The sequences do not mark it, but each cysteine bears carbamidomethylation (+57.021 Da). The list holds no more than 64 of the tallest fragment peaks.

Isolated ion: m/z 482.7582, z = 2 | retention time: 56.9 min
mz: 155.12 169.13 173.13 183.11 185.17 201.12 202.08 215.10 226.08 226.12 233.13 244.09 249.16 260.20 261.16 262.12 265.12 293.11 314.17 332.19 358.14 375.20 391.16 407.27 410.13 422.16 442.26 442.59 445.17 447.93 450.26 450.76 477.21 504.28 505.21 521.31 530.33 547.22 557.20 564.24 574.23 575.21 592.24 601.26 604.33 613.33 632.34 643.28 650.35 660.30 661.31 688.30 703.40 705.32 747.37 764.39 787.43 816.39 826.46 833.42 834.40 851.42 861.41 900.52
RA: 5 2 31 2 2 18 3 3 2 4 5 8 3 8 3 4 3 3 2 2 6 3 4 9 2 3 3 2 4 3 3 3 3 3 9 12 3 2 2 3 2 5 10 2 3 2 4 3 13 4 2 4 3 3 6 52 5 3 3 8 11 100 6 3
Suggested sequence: LSNENFLK
ID confidence: 99%
Not ruled out: none
Mods: none | Molecular formula: C43H69N11O14 | Theoretical neutral mass: 963.5025 Da | Precursor mass error: -0.7 ppm | Backbone bonds with an ion: 6 of 7 | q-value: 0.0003 | Protein match: Valine--tRNA ligase (valS, O67411) | Measured neutral mass: 963.502 Da | Order taken from the database: L7-K8
Identified fragments:
851.42,y7
764.39,y6
173.13,a2
201.12,b2
650.35,y5
521.31,y4
834.40,y7-NH3
505.21,internal NENF
407.27,y3
260.20,y2
244.09,internal NE
833.42,y7-H2O
358.14,internal NEN
747.37,y6-NH3
391.16,internal ENF
445.17,internal SNEN
262.12,internal NF
632.34,y5-H2O
688.30,b6-NH3
202.08,internal SN
705.32,b6
504.28,y4-NH3
375.20,internal NFL
261.16,y4++
226.08,internal NE-H2O
183.11,b2-H2O

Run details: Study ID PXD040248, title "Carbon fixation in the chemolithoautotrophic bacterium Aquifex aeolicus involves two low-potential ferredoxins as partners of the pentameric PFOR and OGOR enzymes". The sample was taken from Aquifex aeolicus. Experimental condition: strain: VF5; material: cells; medium: SME mineral medium with H2/CO2 and thiosulfate; time: late exponential phase; extract: soluble fraction. Protein digestion was performed with trypsin. The mass spectrometer used was Q Exactive, with HCD as the fragmentation method.